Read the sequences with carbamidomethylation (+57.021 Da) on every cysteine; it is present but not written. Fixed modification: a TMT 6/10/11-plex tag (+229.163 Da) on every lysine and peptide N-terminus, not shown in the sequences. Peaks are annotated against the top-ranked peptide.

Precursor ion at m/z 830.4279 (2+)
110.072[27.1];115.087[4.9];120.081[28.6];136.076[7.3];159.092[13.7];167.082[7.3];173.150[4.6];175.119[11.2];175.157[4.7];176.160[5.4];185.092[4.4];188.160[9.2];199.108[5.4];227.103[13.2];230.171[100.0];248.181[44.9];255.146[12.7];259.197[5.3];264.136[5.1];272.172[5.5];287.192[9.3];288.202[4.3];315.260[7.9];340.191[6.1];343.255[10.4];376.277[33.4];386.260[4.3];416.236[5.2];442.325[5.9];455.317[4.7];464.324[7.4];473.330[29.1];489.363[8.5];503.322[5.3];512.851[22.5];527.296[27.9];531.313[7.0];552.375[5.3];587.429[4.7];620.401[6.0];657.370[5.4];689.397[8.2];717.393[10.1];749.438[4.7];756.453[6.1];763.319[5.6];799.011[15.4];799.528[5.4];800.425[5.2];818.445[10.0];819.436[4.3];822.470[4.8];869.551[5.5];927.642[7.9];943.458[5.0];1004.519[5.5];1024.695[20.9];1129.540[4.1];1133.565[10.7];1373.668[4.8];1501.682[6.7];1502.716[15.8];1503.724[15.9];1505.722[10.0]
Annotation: y1 (175.12), y2 (272.17), y5 (527.30), y8 (943.46), y9 (1129.54), y11 (1373.67), b1 (287.19), b3 (531.31), b4 (717.39), b5 (818.45), b6 (1004.52), b7 (1133.57), y2-NH3 (255.15), b5-H2O (800.43), a1 (259.20), a3 (503.32), a4 (689.40), Imm-F (120.08), Imm-W (159.09), intact tag (230.17)
Shortlist:
* GPFWTWEPSAPR, 0.99
Molecular formula: C77[13C]4H111N18[15N]O19; Explained intensity: 40%; Bonds covered: 8 of 11; Protein's organism: Homo sapiens; Observed mass: 1658.841 Da; Residues whose order the peaks leave open: P2-F3, P8-A10

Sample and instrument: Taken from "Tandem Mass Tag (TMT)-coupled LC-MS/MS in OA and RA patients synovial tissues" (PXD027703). Taxon: Homo sapiens. Synovial tissue lysed in SDT buffer (SDS, Tris, DTT), trypsin digestion, TMT labelling, high pH reversed-phase fractionation into fractions, LC-MS/MS on Q Exactive. Recorded for this sample: run type: fraction series; material: synovial tissue; mixed groups: rheumatoid arthritis pools and osteoarthritis pools; extract: high pH reversed-phase peptide fraction. Proteins were cut into peptides with trypsin. For these measurements the instrument was Q Exactive and fragmentation was done by HCD.